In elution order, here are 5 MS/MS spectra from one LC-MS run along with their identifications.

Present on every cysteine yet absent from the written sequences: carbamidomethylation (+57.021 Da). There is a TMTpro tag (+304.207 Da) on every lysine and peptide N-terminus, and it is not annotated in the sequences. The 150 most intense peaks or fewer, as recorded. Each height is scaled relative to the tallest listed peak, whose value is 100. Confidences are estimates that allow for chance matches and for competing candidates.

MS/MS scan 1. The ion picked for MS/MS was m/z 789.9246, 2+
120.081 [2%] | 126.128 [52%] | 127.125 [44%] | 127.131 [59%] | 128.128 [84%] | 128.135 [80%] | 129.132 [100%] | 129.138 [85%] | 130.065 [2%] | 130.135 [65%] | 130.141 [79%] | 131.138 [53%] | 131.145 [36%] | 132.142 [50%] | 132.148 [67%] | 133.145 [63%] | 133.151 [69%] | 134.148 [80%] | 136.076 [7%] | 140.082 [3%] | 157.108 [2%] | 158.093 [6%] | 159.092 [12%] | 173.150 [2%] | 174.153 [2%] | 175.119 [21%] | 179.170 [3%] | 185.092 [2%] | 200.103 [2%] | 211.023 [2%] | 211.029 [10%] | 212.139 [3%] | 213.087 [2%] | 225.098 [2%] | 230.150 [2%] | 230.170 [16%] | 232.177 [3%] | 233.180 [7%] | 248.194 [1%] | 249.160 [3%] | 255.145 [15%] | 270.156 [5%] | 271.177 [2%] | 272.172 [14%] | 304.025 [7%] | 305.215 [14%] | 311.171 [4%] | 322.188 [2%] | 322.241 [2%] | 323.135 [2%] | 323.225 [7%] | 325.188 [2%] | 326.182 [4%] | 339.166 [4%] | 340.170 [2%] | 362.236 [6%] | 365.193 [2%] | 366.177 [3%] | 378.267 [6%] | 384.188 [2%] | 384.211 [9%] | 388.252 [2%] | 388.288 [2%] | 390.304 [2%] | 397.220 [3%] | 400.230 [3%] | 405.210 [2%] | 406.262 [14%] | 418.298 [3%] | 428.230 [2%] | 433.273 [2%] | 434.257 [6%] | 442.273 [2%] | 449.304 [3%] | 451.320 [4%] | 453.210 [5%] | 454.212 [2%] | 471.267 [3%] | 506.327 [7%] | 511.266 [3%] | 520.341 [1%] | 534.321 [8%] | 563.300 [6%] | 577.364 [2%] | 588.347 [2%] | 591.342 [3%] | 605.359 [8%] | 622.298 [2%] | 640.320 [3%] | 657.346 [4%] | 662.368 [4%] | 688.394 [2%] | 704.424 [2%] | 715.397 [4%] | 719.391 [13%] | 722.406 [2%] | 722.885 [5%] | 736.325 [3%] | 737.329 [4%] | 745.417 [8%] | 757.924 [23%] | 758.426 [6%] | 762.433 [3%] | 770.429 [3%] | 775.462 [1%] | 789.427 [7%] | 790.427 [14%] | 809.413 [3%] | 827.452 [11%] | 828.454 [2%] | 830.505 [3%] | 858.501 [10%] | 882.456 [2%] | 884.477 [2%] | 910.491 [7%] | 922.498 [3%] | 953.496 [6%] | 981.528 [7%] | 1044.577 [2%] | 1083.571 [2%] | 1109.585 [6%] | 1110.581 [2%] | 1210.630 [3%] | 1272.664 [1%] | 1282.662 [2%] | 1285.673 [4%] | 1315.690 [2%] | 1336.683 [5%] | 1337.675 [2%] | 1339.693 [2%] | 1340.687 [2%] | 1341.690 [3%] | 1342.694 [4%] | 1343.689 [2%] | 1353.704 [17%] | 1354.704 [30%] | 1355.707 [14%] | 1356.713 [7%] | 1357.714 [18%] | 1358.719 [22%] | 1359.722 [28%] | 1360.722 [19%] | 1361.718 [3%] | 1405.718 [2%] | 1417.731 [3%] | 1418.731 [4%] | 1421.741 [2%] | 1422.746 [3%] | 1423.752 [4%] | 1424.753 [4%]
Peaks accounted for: 175.119 (y1 +R) | 272.172 (y2 +P) | 400.230 (y3 +Q) | 471.267 (y4 +A) | 657.346 (y5 +W) | 770.429 (y6 +L) | 827.452 (y7 +G) | 406.262 (b1 +T) | 534.321 (b2 +Q) | 605.359 (b3 +A) | 809.413 (b5 +M(+15.99)G) | 922.498 (b6 +L) | 157.108 (y1-H2O) | 158.093 (y1-NH3) | 255.145 (y2-NH3) | 640.320 (y5-NH3) | 910.491 (y8-CH4SO) | 981.528 (y9-CH4SO) | 1109.585 (y10-CH4SO) | 688.394 (b4-CH4SO) | 745.417 (b5-CH4SO) | 858.501 (b6-CH4SO) | 1044.577 (b7-CH4SO) | 378.267 (a1) | 506.327 (a2) | 577.364 (a3) | 757.924 (prec-CH4SO++) | 428.230 (internal GLWA) | 159.092 (Imm-W) | 305.215 (intact tag) | 126.128 (reporter ion) | 127.125 (reporter ion) | 127.131 (reporter ion) | 128.128 (reporter ion) | 128.135 (reporter ion) | 129.132 (reporter ion) | 129.138 (reporter ion) | 130.135 (reporter ion) | 130.141 (reporter ion) | 131.138 (reporter ion) | 131.145 (reporter ion) | 132.142 (reporter ion) | 132.148 (reporter ion) | 133.145 (reporter ion) | 133.151 (reporter ion) | 134.148 (reporter ion) | 758.426 (prec-CH4SO++ M+1) | 828.454 (y7 M+1) | 1110.581 (y10-CH4SO M+1)
Proposed peptide: TQAM(+15.99)GLWAQPR
Confidence: near certain, 99%
PTMs: oxidation on M4; Precursor mass error: +2.4 ppm; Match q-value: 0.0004
Likely also present: GTGALASETQALR, charge 2, m/z 789.94; its peaks: 588.347 (y5) | 591.342 (b4) | 704.424 (b5) | 775.462 (b6)

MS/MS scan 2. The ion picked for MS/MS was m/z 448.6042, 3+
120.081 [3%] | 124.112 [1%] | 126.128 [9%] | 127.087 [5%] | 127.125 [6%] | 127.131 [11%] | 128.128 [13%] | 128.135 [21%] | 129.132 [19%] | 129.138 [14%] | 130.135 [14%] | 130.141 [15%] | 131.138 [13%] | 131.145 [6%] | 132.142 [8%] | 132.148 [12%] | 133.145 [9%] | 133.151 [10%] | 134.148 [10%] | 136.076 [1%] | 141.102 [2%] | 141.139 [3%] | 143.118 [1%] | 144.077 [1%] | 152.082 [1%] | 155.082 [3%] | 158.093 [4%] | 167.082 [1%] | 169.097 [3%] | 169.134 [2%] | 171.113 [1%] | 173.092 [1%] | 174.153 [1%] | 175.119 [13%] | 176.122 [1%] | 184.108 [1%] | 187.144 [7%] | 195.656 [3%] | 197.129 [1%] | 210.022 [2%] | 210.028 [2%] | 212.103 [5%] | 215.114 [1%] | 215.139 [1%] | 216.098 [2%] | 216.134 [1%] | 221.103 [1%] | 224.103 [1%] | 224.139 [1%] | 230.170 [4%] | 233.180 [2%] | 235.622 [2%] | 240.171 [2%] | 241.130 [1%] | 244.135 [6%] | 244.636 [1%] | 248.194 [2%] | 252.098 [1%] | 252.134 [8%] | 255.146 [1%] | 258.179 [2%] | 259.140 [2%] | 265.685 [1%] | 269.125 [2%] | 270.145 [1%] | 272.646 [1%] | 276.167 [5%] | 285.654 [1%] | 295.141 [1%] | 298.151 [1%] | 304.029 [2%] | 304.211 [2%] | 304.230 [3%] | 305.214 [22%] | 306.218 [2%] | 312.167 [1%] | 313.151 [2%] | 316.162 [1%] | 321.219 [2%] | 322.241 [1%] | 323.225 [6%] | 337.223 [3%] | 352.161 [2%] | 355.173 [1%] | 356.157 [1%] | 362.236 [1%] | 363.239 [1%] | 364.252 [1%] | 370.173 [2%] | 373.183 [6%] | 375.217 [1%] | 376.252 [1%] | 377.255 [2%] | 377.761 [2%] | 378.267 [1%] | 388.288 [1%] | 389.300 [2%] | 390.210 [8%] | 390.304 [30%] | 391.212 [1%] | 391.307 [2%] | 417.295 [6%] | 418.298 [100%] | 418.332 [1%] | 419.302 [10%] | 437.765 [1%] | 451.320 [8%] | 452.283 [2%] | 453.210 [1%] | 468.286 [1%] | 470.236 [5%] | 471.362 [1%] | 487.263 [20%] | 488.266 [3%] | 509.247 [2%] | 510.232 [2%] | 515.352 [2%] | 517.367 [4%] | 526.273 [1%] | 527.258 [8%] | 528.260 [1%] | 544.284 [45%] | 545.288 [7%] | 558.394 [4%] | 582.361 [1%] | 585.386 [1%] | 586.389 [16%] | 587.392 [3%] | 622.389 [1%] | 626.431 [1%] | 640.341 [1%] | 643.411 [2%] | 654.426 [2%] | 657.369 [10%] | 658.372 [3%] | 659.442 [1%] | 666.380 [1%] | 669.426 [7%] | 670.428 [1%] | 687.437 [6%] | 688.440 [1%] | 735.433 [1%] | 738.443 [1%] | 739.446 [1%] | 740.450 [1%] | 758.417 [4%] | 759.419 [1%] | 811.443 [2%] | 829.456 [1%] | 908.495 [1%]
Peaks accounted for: 175.119 (y1 +R) | 276.167 (y2 +T) | 390.210 (y3 +N) | 487.263 (y4 +P) | 244.135 (y4++) | 544.284 (y5 +G) | 272.646 (y5++) | 657.369 (y6 +L) | 758.417 (y7 +T) | 829.456 (y8 +A) | 418.298 (b1 +I) | 515.352 (b2 +P) | 586.389 (b3 +A) | 687.437 (b4 +T) | 158.093 (y1-NH3) | 259.140 (y2-NH3) | 373.183 (y3-NH3) | 470.236 (y4-NH3) | 235.622 (y4-NH3++) | 526.273 (y5-H2O) | 527.258 (y5-NH3) | 640.341 (y6-NH3) | 811.443 (y8-H2O) | 908.495 (y9-H2O) | 669.426 (b4-H2O) | 390.304 (a1) | 558.394 (a3) | 659.442 (a4) | 127.087 (internal GP-CO) | 141.102 (internal PA-CO) | 143.118 (internal LG-CO) | 155.082 (internal GP) | 169.097 (internal PA) | 171.113 (internal LG) | 173.092 (internal AT) | 184.108 (internal PN-CO) | 187.144 (internal TL-CO) | 197.129 (internal TL-H2O) | 212.103 (internal PN) | 215.139 (internal TL) | 216.098 (internal NT) | 252.134 (internal PAT-H2O) | 269.125 (internal GPN) | 270.145 (internal PAT) | 295.141 (internal PNT-H2O) | 313.151 (internal PNT) | 370.173 (internal GPNT) | 305.214 (intact tag) | 126.128 (reporter ion) | 127.125 (reporter ion) | 127.131 (reporter ion) | 128.128 (reporter ion) | 128.135 (reporter ion) | 129.132 (reporter ion) | 129.138 (reporter ion) | 130.135 (reporter ion) | 130.141 (reporter ion) | 131.138 (reporter ion) | 131.145 (reporter ion) | 132.142 (reporter ion) | 132.148 (reporter ion) | 133.145 (reporter ion) | 133.151 (reporter ion) | 134.148 (reporter ion) | 176.122 (y1 M+1) | 244.636 (y4++ M+1) | 306.218 (intact tag M+1) | 391.212 (y3 M+1) | 391.307 (a1 M+1) | 419.302 (b1 M+1) | 488.266 (y4 M+1) | 528.260 (y5-NH3 M+1) | 545.288 (y5 M+1) | 587.392 (b3 M+1) | 658.372 (y6 M+1) | 670.428 (b4-H2O M+1) | 688.440 (b4 M+1) | 759.419 (y7 M+1)
Proposed peptide: IPATLGPNTR
Confidence: near certain, 99%
PTMs: only the fixed ones; Precursor mass error: +1.1 ppm; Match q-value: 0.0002

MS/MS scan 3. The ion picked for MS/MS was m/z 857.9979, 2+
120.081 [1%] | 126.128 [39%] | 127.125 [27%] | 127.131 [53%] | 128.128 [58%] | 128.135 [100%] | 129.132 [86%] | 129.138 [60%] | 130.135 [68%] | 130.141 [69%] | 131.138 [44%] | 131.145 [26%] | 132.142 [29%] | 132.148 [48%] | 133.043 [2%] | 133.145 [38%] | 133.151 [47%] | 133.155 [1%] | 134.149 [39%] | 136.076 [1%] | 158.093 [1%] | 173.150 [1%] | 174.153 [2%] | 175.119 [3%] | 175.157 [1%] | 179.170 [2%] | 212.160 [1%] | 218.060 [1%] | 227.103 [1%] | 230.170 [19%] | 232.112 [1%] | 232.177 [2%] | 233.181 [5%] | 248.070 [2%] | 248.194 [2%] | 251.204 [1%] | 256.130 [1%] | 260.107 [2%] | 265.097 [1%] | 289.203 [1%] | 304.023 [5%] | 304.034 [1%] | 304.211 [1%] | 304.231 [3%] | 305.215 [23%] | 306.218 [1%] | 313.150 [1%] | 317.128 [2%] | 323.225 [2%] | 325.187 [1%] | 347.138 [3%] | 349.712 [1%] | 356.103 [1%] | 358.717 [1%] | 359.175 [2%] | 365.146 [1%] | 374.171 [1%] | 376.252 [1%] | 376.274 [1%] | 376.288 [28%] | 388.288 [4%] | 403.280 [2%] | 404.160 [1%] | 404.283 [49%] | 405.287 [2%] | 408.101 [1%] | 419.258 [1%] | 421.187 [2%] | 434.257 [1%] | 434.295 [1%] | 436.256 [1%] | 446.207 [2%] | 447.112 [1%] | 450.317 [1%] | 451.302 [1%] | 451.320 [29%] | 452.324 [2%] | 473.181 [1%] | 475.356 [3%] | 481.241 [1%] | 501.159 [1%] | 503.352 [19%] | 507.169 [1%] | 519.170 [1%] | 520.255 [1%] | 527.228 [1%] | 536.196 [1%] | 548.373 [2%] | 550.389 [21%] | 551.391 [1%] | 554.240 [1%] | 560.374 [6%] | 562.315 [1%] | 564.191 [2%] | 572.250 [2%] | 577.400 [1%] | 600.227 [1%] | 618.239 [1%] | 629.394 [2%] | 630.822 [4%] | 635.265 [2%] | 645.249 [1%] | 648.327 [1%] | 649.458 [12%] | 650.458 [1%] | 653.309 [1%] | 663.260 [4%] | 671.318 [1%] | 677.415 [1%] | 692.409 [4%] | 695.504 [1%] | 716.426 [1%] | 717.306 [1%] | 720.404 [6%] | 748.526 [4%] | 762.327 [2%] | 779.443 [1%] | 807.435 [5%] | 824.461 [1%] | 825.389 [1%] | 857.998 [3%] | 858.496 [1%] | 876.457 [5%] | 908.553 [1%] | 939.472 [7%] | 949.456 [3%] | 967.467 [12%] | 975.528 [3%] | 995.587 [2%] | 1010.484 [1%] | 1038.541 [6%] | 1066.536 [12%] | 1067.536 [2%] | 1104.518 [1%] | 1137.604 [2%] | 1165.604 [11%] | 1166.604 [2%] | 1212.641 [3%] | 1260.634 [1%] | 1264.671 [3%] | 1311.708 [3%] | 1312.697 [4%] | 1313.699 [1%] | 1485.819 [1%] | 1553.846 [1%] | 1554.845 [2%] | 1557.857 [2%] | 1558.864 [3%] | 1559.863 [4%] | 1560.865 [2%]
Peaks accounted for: 451.320 (y1 +K) | 550.389 (y2 +V) | 649.458 (y3 +V) | 748.526 (y4 +V) | 908.553 (y5 +C) | 995.587 (y6 +S) | 1212.641 (y8 +GC) | 1311.708 (y9 +V) | 404.283 (b1 +V) | 503.352 (b2 +V) | 560.374 (b3 +G) | 720.404 (b4 +C) | 807.435 (b5 +S) | 967.467 (b6 +C) | 1066.536 (b7 +V) | 1165.604 (b8 +V) | 1264.671 (b9 +V) | 434.295 (y1-NH3) | 1137.604 (y7-H2O) | 949.456 (b6-H2O) | 376.288 (a1) | 475.356 (a2) | 692.409 (a4) | 779.443 (a5) | 939.472 (a6) | 1038.541 (a7) | 857.998 (prec++) | 218.060 (internal GC) | 232.112 (internal CV-CO) | 248.070 (internal CS) | 260.107 (internal CV) | 317.128 (internal VGC) | 347.138 (internal SCV) | 359.175 (internal CVV) | 404.160 (internal VGCS) | 408.101 (internal CSC) | 446.207 (internal SCVV) | 507.169 (internal CSCV) | 133.043 (Imm-C(cam)) | 305.215 (intact tag) | 126.128 (reporter ion) | 127.125 (reporter ion) | 127.131 (reporter ion) | 128.128 (reporter ion) | 128.135 (reporter ion) | 129.132 (reporter ion) | 129.138 (reporter ion) | 130.135 (reporter ion) | 130.141 (reporter ion) | 131.138 (reporter ion) | 131.145 (reporter ion) | 132.142 (reporter ion) | 132.148 (reporter ion) | 133.145 (reporter ion) | 133.151 (reporter ion) | 133.155 (reporter ion) | 134.149 (reporter ion) | 306.218 (intact tag M+1) | 405.287 (b1 M+1) | 452.324 (y1 M+1) | 551.391 (y2 M+1) | 650.458 (y3 M+1) | 858.496 (prec++ M+1) | 1067.536 (b7 M+1) | 1166.604 (b8 M+1)
Proposed peptide: VVGCSCVVVK
Confidence: near certain, 99%
PTMs: only the fixed ones; Precursor mass error: +2.7 ppm; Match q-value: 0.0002

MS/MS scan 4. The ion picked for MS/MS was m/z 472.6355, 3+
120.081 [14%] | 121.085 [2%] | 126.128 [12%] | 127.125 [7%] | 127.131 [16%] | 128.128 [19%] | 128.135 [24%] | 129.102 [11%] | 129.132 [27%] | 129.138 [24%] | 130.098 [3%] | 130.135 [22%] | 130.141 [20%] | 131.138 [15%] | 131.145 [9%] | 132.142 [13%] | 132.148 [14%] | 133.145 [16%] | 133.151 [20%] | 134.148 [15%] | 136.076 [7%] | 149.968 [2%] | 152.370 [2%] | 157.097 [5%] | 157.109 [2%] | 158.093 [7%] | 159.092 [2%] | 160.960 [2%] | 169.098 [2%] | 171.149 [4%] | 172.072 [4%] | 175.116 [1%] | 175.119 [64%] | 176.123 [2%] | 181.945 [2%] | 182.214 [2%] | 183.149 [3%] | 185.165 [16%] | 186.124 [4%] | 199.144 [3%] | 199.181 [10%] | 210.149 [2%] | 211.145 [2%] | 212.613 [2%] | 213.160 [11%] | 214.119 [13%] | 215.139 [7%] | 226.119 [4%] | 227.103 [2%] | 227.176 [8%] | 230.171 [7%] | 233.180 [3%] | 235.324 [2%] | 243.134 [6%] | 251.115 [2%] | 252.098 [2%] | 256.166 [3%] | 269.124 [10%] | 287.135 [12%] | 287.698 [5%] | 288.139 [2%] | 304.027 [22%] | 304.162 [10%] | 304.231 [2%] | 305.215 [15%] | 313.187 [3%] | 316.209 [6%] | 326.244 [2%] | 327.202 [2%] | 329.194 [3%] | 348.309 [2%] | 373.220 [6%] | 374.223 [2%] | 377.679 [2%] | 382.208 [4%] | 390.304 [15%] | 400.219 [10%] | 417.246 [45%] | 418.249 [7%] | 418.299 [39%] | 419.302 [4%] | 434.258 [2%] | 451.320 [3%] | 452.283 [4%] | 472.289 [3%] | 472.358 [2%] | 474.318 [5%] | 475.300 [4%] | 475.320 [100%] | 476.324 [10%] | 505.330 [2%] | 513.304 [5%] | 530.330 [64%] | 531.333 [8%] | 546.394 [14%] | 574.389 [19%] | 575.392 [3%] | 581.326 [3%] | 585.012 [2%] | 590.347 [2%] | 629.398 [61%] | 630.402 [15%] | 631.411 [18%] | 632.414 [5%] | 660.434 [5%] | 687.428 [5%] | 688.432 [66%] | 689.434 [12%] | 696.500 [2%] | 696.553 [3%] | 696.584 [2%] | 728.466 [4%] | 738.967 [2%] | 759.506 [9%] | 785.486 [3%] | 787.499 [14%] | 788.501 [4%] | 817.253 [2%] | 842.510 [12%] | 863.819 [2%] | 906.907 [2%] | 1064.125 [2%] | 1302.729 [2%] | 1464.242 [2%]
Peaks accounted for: 175.119 (y1 +R) | 304.162 (y2 +E) | 417.246 (y3 +L) | 530.330 (y4 +L) | 629.398 (y5 +V) | 728.466 (y6 +V) | 785.486 (y7 +G) | 842.510 (y8 +G) | 418.299 (b1 +L) | 475.320 (b2 +G) | 574.389 (b3 +V) | 631.411 (b4 +G) | 688.432 (b5 +G) | 787.499 (b6 +V) | 157.109 (y1-H2O) | 158.093 (y1-NH3) | 287.135 (y2-NH3) | 400.219 (y3-NH3) | 513.304 (y4-NH3) | 390.304 (a1) | 546.394 (a3) | 660.434 (a5) | 759.506 (a6) | 129.102 (internal GV-CO) | 157.097 (internal GV) | 171.149 (internal VV-CO) | 185.165 (internal VL-CO) | 199.144 (internal VV) | 199.181 (internal LL-CO) | 213.160 (internal VL) | 214.119 (internal GVG) | 215.139 (internal LE-CO) | 227.176 (internal LL) | 243.134 (internal LE) | 256.166 (internal GVV) | 313.187 (internal VGGV) | 326.244 (internal VLL) | 305.215 (intact tag) | 126.128 (reporter ion) | 127.125 (reporter ion) | 127.131 (reporter ion) | 128.128 (reporter ion) | 128.135 (reporter ion) | 129.132 (reporter ion) | 129.138 (reporter ion) | 130.135 (reporter ion) | 130.141 (reporter ion) | 131.138 (reporter ion) | 131.145 (reporter ion) | 132.142 (reporter ion) | 132.148 (reporter ion) | 133.145 (reporter ion) | 133.151 (reporter ion) | 134.148 (reporter ion) | 176.123 (y1 M+1) | 288.139 (y2-NH3 M+1) | 418.249 (y3 M+1) | 419.302 (b1 M+1) | 476.324 (b2 M+1) | 531.333 (y4 M+1) | 575.392 (b3 M+1) | 630.402 (y5 M+1) | 632.414 (b4 M+1) | 689.434 (b5 M+1) | 788.501 (b6 M+1)
Proposed peptide: LGVGGVVLLER
Confidence: near certain, 99%
PTMs: only the fixed ones; Precursor mass error: +1.0 ppm; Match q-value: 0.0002

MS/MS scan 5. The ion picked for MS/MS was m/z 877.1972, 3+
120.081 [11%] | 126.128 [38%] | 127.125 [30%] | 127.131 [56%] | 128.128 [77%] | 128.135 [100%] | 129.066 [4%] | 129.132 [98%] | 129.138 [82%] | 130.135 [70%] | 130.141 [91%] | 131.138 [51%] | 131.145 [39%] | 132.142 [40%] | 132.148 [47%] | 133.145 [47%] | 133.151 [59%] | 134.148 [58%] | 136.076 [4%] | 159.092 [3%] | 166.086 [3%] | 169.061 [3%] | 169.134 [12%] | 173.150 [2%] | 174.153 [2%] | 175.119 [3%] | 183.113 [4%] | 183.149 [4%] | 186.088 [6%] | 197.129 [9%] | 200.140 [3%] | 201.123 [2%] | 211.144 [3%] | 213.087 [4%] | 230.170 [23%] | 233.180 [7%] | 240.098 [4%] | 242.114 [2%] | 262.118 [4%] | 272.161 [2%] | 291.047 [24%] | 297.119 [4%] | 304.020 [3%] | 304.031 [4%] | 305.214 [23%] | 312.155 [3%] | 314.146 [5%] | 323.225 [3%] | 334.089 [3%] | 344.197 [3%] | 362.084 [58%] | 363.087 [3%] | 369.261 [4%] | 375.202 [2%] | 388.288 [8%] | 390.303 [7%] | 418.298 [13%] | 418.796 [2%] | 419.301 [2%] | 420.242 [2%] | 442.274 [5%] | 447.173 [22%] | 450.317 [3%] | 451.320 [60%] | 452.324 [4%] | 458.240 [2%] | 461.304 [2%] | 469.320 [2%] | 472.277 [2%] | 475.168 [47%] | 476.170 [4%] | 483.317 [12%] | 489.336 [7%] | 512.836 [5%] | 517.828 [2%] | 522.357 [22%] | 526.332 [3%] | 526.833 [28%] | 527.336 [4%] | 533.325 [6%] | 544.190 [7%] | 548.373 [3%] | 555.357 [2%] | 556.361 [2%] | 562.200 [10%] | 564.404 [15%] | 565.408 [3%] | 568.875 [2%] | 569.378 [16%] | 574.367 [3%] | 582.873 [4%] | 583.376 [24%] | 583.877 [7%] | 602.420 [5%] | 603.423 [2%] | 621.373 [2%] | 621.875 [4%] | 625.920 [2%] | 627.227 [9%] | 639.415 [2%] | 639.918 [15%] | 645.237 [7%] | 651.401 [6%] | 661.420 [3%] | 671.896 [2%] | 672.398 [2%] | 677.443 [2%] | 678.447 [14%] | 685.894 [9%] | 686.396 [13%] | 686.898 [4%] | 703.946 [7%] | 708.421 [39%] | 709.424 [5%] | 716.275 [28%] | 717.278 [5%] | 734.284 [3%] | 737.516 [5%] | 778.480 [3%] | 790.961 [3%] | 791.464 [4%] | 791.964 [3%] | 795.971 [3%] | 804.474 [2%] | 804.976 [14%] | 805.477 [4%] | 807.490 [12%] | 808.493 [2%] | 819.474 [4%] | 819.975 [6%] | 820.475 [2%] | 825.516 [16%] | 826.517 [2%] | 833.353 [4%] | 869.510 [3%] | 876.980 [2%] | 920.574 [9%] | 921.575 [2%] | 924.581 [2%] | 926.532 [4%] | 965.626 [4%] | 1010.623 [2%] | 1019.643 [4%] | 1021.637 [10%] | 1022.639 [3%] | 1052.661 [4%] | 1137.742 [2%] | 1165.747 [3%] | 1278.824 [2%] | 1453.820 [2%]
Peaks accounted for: 451.320 (y1 +K) | 564.404 (y2 +L) | 678.447 (y3 +N) | 825.516 (y4 +F) | 924.581 (y5 +V) | 1021.637 (y6 +P) | 737.516 (b1 +K) | 369.261 (b1++) | 965.626 (b3 +VE) | 483.317 (b3++) | 1052.661 (b4 +S) | 526.833 (b4++) | 1165.747 (b5 +I) | 583.376 (b5++) | 1278.824 (b6 +I) | 639.918 (b6++) | 703.946 (b7++ +Q) | 804.976 (b9++ +SD) | 661.420 (y3-NH3) | 517.828 (b4-H2O++) | 574.367 (b5-H2O++) | 795.971 (b9-H2O++) | 1137.742 (a5) | 312.155 (internal DPV) | 344.197 (internal PVF) | 375.202 (internal FNL) | 458.240 (internal PVFN) | 120.081 (Imm-F) | 305.214 (intact tag) | 126.128 (reporter ion) | 127.125 (reporter ion) | 127.131 (reporter ion) | 128.128 (reporter ion) | 128.135 (reporter ion) | 129.132 (reporter ion) | 129.138 (reporter ion) | 130.135 (reporter ion) | 130.141 (reporter ion) | 131.138 (reporter ion) | 131.145 (reporter ion) | 132.142 (reporter ion) | 132.148 (reporter ion) | 133.145 (reporter ion) | 133.151 (reporter ion) | 134.148 (reporter ion) | 452.324 (y1 M+1) | 527.336 (b4++ M+1) | 565.408 (y2 M+1) | 583.877 (b5++ M+1) | 805.477 (b9++ M+1) | 826.517 (y4 M+1) | 1022.639 (y6 M+1)
Proposed peptide: KVESIIQSDPVFNLK
Confidence: near certain, 99%
PTMs: only the fixed ones; Precursor mass error: +1.0 ppm; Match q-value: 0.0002

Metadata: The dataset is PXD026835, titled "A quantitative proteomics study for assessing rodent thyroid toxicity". The analysed material came from Rattus norvegicus. Male Wistar rats were fed the direct thyroid toxicant propylthiouracil or the indirect toxicant phenytoin at two doses for 2 or 4 weeks, or 4 weeks plus 2 weeks recovery, with vehicle-diet controls, to study thyroid toxicity by multi-omics. Liver and thyroid proteomes were measured in TMTpro 16-plex mixes, each combining treatment groups, controls and a pooled reference. The runs here are the two fractions of one liver TMT mix. Recorded for this sample: strain: Wistar (RjHan:WI), male; material: liver; fraction: 1. Proteins were subjected to digestion with trypsin. Peptides were fragmented with HCD and the spectra were recorded on Q Exactive HF.